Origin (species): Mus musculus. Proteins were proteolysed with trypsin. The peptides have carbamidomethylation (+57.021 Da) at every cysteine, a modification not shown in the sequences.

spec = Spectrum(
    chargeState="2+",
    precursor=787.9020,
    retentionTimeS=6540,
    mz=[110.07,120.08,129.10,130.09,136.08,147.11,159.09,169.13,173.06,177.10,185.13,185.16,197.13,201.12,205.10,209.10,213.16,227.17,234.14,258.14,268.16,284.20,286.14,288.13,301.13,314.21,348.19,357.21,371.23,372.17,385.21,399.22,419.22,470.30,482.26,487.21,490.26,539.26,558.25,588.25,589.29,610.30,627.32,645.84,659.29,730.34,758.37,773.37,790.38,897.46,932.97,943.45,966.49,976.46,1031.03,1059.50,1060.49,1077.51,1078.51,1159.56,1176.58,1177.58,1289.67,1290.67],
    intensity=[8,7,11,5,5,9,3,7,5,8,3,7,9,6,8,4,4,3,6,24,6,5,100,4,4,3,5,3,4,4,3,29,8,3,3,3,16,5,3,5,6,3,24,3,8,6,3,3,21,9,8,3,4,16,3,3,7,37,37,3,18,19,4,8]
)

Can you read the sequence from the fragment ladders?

Given a precursor m/z of 787.9020 and a charge of 2+, the neutral mass equals 1573.789 Da.

y ladder from the C-terminus, baseline water + proton = 19.018:
y1 147.11: +128.09 = K
y2 234.14: +87.03 = S
y3 348.19: +114.05 = N
y4 419.22: +71.03 = A
y5 490.26: +71.04 = A
y6 627.32: +137.06 = H
y7 790.38: +163.06 = Y
y8 976.46: +186.08 = W
y9 1077.51: +101.05 = T
y10 1176.58: +99.07 = V
y11 1289.67: +113.09 = L/I
Difference between MH+ and the last y ion: 285.13 = a gap consistent with E + R

The b-ion series, read from the N-terminus, with a start of 1.007 (one proton):
b2 173.06: +172.05 = a gap consistent with D + G
b3 286.14: +113.08 = L/I
b4 399.22: +113.08 = L/I

These steps get as far as <172.05>LLVTWYHAANSK, leaving the gaps open. Each L may be isoleucine.

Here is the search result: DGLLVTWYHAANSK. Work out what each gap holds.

172.05: DG, 172.048 by calculation
Whole peptide: calculated 1573.789 Da, measured 1573.789.

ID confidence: near certain, 99%
Marked peaks:
147.11 → y1
234.14 → y2
348.19 → y3
419.22 → y4
490.26 → y5
627.32 → y6
790.38 → y7
976.46 → y8
1077.51 → y9
539.26 → y9²⁺
1176.58 → y10
1289.67 → y11
173.06 → b2
286.14 → b3
399.22 → b4
129.10 → y1-H2O
130.09 → y1-NH3
610.30 → y6-NH3
1059.50 → y9-H2O
1060.49 → y9-NH3
1159.56 → y10-NH3
258.14 → a3
371.23 → a4
185.16 → internal LV-CO
201.12 → internal VT
209.10 → internal HA
213.16 → internal LV
227.17 → internal LL
284.20 → internal GLL
288.13 → internal TW
301.13 → internal YH
314.21 → internal LVT
487.21 → internal WYH
558.25 → internal WYHA
588.25 → internal TWYH
110.07 → Imm-H
136.08 → Imm-Y
159.09 → Imm-W
1078.51 → y9 M+1
1177.58 → y10 M+1